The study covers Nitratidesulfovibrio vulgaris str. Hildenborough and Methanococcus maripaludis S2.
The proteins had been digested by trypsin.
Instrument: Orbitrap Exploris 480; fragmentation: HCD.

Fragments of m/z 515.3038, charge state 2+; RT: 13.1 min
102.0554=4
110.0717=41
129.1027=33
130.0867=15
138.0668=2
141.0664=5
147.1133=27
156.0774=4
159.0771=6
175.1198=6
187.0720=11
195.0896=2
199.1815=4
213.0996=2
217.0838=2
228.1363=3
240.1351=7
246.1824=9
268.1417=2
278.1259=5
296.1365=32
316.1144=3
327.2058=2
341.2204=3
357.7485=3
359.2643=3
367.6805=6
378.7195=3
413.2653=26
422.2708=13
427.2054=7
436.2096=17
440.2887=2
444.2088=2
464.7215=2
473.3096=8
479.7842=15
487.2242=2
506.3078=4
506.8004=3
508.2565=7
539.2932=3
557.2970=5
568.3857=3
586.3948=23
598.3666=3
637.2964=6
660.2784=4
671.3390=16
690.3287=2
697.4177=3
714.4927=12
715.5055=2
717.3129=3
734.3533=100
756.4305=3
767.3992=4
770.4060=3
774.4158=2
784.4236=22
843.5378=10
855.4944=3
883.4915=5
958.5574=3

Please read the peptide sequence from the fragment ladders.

The precursor sits at m/z 515.3038 with charge 2+, so the neutral mass is 1028.593 Da.

Stepping through the y ions from the C-terminus, beginning from water plus a proton (19.018):
y1 147.1133: +128.0955 = K
y2 246.1824: +99.0691 = V
y3 359.2643: +113.0819 = L/I
y4 473.3096: +114.0453 = N
y5 586.3948: +113.0852 = L/I
y6 714.4927: +128.0979 = K
y7 843.5378: +129.0451 = E
y8 958.5574: +115.0196 = D
Whole peptide (MH+) minus the last y ion: 71.04 = A

b ladder as read from the N-terminus, with a proton (1.007) as the base:
b? 187.0720: +186.0647 = a gap that may be W, or A + D, or E + G (this step gives no order)
b? 316.1144: +129.0424 = E
b? 444.2088: +128.0944 = K
b? 557.2970: +113.0882 = L/I
b? 671.3390: +114.0420 = N
b? 784.4236: +113.0846 = L/I
b? 883.4915: +99.0679 = V
Step from the final b ion to the whole peptide (MH+ - H2O): 128.10 = K

Spectrum assigned to ADEKINLVK (calc. 1028.587 Da). The steps do not tell L from I, so the letters chosen there are not shown by the ladders.

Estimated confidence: secure, 99%
Peak assignments:
| m/z | ion |
|---|---|
| 147.1133 | y_1 |
| 246.1824 | y_2 |
| 359.2643 | y_3 |
| 473.3096 | y_4 |
| 586.3948 | y_5 |
| 714.4927 | y_6 |
| 357.7485 | y_6(2+) |
| 843.5378 | y_7 |
| 422.2708 | y_7(2+) |
| 958.5574 | y_8 |
| 479.7842 | y_8(2+) |
| 187.0720 | b_2 |
| 316.1144 | b_3 |
| 444.2088 | b_4 |
| 557.2970 | b_5 |
| 671.3390 | b_6 |
| 784.4236 | b_7 |
| 883.4915 | b_8 |
| 129.1027 | y_1-H2O |
| 130.0867 | y_1-NH3 |
| 413.2653 | y_7-H2O(2+) |
| 767.3992 | b_7-NH3 |
| 159.0771 | a_2 |
| 756.4305 | a_7 |
| 855.4944 | a_8 |
| 228.1363 | internal IN |
| 327.2058 | internal NLV |
| 341.2204 | internal INL |
| 440.2887 | internal INLV |
| 102.0554 | imm(E) |